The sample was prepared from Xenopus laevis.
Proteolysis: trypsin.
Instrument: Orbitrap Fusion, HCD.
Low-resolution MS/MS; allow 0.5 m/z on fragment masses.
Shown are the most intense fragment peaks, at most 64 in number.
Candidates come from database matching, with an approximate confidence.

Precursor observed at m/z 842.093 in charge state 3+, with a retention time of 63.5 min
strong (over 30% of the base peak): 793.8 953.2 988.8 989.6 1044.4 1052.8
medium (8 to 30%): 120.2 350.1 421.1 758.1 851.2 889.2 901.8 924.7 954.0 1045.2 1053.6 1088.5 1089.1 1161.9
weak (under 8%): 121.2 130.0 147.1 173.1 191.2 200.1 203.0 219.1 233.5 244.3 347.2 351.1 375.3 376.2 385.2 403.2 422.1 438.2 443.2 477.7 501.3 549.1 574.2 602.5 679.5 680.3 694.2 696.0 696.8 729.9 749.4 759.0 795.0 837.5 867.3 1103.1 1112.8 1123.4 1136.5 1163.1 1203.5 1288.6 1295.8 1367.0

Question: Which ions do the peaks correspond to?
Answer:
147.1  y1 +K
501.3  y4 +VVR
758.1  y14²⁺
851.2  y16²⁺ +DA
901.8  y17²⁺ +T
953.2  y18²⁺ +C
988.8  y19²⁺ +A
1052.8  y20²⁺ +Q
1088.5  y21²⁺ +A
1161.9  y22²⁺ +F
203.0  b2 +SD
350.1  b3 +F
421.1  b4 +A
549.1  b5 +Q
130.0  y1-NH3
385.2  y3-NH3
924.7  y9-H2O
403.2  b4-H2O
793.8  y15²⁺ or b23³⁺
120.2  immonium F
351.1  b3 isotope
422.1  b4 isotope

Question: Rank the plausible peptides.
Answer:
#1 SDFAQACTDAGVRFIGPSAEVVRK [confident, 99%]